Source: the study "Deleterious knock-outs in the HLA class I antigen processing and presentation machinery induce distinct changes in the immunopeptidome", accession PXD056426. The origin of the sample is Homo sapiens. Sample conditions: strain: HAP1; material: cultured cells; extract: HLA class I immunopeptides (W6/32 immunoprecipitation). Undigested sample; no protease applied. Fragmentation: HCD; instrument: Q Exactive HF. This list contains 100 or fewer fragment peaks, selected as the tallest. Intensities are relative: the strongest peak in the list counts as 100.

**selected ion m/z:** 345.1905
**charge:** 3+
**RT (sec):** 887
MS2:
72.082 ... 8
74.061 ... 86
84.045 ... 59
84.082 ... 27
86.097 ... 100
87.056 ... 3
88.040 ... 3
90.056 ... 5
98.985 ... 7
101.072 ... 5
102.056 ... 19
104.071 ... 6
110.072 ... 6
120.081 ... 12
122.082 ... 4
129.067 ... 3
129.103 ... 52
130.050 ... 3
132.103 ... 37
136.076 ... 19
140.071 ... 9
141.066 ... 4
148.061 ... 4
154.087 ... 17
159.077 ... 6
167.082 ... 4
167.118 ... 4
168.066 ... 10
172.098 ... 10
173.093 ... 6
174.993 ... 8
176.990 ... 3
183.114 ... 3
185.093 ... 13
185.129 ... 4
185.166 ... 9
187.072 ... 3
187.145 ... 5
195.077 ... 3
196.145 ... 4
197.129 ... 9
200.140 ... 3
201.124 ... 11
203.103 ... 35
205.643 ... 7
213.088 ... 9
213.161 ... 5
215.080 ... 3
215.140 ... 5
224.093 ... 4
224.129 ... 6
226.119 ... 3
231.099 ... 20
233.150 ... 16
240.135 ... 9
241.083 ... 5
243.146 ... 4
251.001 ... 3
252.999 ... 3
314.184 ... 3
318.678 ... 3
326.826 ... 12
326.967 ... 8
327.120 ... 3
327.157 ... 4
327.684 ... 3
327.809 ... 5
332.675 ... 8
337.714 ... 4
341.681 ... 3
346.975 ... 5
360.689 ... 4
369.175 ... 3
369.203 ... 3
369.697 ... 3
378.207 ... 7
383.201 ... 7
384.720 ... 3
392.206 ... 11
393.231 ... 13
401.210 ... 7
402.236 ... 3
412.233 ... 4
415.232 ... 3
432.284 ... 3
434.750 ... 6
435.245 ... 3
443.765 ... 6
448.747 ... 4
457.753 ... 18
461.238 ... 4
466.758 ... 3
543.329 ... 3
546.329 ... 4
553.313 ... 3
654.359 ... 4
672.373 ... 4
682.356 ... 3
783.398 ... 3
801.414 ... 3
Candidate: TEEKNKATL, probability 99%
Modifications: none
Theoretical neutral mass: 1032.5451 Da
Backbone bonds with an ion: 7 of 8
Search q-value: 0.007
Source protein: Rho GTPase-activating protein 11A (ARHGAP11A, Q6P4F7)
Location: 149-157
Taxon: Homo sapiens
Order not fixed by the main ion series: K6-A7
Ion assignments: y1 132.103, y2 233.150, y4 432.284, y5 546.329, y6 2+ 337.714, y7 2+ 402.236, y8 2+ 466.758, b2 231.099, b7 801.414, b7 2+ 401.210, y2-H2O 215.140, y7-H2O 2+ 393.231, y8-H2O 2+ 457.753, b2-H2O 213.088, b7-H2O 783.398, b7-H2O 2+ 392.206, a1 74.061, a2 203.103, int. NKA 314.184, int. NKAT 415.232, immonium E-H2O 84.045, immonium K-NH3 84.082, immonium L/I 86.097, immonium N 87.056, immonium E 102.056